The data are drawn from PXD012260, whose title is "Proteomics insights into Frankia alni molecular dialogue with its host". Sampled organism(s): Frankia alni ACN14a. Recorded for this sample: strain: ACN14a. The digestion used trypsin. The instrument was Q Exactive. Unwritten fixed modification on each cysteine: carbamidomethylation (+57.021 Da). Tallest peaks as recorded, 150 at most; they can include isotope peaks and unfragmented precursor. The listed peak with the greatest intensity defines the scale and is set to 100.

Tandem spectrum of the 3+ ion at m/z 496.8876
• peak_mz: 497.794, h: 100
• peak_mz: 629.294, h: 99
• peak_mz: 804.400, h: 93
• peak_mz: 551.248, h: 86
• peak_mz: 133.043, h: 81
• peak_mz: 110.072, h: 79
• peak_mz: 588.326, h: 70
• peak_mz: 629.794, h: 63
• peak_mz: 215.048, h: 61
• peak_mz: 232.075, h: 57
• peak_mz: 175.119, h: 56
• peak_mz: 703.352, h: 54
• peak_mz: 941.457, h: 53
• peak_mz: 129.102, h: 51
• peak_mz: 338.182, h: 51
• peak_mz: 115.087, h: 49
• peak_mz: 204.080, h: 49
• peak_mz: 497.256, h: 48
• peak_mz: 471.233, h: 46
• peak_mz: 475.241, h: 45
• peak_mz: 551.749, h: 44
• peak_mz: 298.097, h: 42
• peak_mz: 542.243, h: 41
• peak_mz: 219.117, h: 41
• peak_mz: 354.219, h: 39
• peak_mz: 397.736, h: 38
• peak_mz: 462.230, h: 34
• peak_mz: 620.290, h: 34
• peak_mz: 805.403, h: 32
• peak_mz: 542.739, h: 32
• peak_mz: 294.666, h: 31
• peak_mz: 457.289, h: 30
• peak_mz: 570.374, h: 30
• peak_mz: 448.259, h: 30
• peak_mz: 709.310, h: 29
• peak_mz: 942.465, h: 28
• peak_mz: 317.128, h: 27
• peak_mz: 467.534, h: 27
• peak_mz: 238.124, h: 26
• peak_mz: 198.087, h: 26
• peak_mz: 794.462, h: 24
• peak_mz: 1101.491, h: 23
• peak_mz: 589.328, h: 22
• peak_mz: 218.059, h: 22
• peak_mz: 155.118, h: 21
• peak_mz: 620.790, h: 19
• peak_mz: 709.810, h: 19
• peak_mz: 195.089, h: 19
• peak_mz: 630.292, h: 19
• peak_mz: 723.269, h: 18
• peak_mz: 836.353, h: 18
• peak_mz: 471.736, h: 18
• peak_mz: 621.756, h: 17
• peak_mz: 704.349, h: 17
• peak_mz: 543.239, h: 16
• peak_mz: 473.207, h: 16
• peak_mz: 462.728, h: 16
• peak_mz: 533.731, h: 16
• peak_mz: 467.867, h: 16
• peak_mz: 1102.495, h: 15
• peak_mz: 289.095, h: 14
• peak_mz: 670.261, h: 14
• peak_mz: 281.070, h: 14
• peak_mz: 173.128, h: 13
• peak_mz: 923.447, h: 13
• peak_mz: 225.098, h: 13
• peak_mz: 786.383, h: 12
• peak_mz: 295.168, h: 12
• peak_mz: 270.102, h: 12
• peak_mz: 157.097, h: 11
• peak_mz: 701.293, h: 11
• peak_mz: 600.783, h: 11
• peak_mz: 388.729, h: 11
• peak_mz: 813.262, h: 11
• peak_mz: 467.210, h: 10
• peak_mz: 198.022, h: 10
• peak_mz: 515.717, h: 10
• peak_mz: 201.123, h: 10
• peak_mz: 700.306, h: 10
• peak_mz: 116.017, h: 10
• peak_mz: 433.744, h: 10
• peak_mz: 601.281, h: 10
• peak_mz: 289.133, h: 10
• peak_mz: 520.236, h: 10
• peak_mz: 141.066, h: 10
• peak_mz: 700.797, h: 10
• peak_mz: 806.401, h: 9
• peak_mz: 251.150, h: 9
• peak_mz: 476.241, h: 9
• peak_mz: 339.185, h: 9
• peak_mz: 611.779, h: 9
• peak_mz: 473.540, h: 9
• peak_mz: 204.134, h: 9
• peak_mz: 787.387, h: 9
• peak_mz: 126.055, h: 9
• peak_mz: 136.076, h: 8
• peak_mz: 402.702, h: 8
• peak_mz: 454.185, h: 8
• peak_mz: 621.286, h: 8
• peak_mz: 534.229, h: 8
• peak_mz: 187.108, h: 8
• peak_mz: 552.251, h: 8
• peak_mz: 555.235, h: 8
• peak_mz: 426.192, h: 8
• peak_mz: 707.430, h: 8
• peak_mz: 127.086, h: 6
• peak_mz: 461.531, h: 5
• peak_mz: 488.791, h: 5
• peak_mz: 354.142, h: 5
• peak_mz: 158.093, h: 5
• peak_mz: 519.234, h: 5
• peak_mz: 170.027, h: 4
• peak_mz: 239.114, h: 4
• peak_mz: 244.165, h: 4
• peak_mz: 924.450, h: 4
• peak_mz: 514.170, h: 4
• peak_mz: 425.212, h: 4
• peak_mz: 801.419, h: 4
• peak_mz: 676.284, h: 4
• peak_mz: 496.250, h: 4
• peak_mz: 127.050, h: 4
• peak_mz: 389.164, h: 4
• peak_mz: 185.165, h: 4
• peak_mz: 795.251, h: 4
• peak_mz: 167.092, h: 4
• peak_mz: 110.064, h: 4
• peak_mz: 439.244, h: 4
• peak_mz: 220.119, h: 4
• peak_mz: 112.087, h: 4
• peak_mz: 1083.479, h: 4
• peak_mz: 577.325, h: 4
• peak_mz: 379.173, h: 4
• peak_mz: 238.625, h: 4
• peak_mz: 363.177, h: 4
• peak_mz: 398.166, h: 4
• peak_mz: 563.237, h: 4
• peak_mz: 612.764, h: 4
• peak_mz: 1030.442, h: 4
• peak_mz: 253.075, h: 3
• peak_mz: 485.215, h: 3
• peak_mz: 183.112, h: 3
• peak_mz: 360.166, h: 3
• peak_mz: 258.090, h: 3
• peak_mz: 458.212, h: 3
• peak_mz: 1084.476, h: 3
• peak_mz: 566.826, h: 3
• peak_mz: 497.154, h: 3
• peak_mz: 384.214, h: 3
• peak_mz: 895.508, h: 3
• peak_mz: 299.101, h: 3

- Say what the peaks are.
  [(175.119, "y1"), (338.182, "y2"), (475.241, "y3"), (238.124, "y3++"), (588.326, "y4"), (294.666, "y4++"), (703.352, "y5"), (804.400, "y6"), (402.702, "y6++"), (941.457, "y7"), (471.233, "y7++"), (1101.491, "y8"), (551.248, "y8++"), (600.783, "y9++"), (629.294, "y10++"), (709.310, "y11++"), (473.207, "y11+++"), (232.075, "b2"), (289.095, "b3"), (158.093, "y1-NH3"), (458.212, "y3-NH3"), (786.383, "y6-H2O"), (923.447, "y7-H2O"), (462.230, "y7-H2O++"), (1083.479, "y8-H2O"), (542.243, "y8-H2O++"), (620.290, "y10-H2O++"), (700.306, "y11-H2O++"), (700.797, "y11-NH3++"), (204.080, "a2"), (129.102, "internal-GV-CO"), (157.097, "internal-GV"), (218.059, "internal-CG"), (239.114, "internal-HT"), (251.150, "internal-LH"), (270.102, "internal-CH-CO"), (298.097, "internal-CH"), (317.128, "internal-CGV"), (354.142, "internal-HTD"), (454.185, "internal-GVCH"), (514.170, "internal-CHTD"), (110.072, "immonium H"), (112.087, "immonium R-NH3"), (133.043, "immonium C(cam)"), (136.076, "immonium Y"), (238.625, "y3++ isotope"), (295.168, "y4++ isotope"), (299.101, "internal-CH isotope"), (339.185, "y2 isotope"), (462.728, "y7-H2O++ isotope"), (471.736, "y7++ isotope"), (473.540, "y11+++ isotope"), (476.241, "y3 isotope"), (551.749, "y8++ isotope"), (552.251, "y8++ 2nd isotope"), (589.328, "y4 isotope"), (601.281, "y9++ isotope"), (620.790, "y10-H2O++ isotope"), (621.286, "y10-H2O++ 2nd isotope"), (629.794, "y10++ isotope"), (630.292, "y10++ 2nd isotope"), (701.293, "y11-NH3++ isotope"), (704.349, "y5 isotope"), (709.810, "y11++ isotope"), (787.387, "y6-H2O isotope"), (805.403, "y6 isotope"), (806.401, "y6 2nd isotope"), (924.450, "y7-H2O isotope"), (942.465, "y7 isotope"), (1084.476, "y8-H2O isotope"), (1102.495, "y8 isotope")]

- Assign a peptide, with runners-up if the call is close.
  ACGVCHTDLHYR (high, 99%)